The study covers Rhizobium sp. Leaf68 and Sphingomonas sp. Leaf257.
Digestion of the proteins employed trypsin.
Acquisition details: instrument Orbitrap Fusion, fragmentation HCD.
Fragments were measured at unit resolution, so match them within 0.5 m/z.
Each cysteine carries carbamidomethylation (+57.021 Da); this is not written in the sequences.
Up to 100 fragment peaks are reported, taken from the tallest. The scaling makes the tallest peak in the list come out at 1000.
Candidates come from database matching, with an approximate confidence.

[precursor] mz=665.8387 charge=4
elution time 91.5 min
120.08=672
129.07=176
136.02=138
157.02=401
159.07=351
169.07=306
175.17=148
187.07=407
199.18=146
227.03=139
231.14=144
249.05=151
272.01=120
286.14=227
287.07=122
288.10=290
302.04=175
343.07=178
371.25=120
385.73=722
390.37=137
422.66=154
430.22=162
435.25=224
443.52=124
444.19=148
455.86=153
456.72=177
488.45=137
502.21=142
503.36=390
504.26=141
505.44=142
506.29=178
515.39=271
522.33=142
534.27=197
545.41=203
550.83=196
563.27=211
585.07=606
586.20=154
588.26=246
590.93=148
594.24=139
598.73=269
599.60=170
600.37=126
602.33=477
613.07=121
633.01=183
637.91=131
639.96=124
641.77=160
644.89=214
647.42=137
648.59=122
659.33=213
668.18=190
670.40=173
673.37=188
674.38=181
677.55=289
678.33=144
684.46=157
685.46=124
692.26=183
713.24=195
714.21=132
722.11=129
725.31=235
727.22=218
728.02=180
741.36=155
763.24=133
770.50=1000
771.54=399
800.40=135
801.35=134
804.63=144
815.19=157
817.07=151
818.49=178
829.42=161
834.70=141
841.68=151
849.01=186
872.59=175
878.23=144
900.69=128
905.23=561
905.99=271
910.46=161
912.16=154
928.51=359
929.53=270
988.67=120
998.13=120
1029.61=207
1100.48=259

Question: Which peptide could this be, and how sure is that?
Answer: TIDRLADEDAVFTADVGTPAVWAAR
P(correct): 98%

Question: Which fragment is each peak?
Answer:
* 175.17 = y1+
* 503.36 = y4+
* 602.33 = y5+
* 673.37 = y6+
* 770.50 = y7+
* 385.73 = y7++
* 928.51 = y9+
* 670.40 = b6+
* 1029.61 = b9+
* 515.39 = b9++
* 1100.48 = b10+
* 550.83 = b10++
* 157.02 = y1-H2O+
* 187.07 = a2+
* 120.08 = imm. F
* 159.07 = imm. W
* 504.26 = y4+ isotope
* 771.54 = y7+ isotope
* 929.53 = y9+ isotope

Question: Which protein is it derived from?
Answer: Pyruvate dehydrogenase [ubiquinone] (poxB, A0A147J6H4, Sphingomonas sanguinis), residues 367 to 391.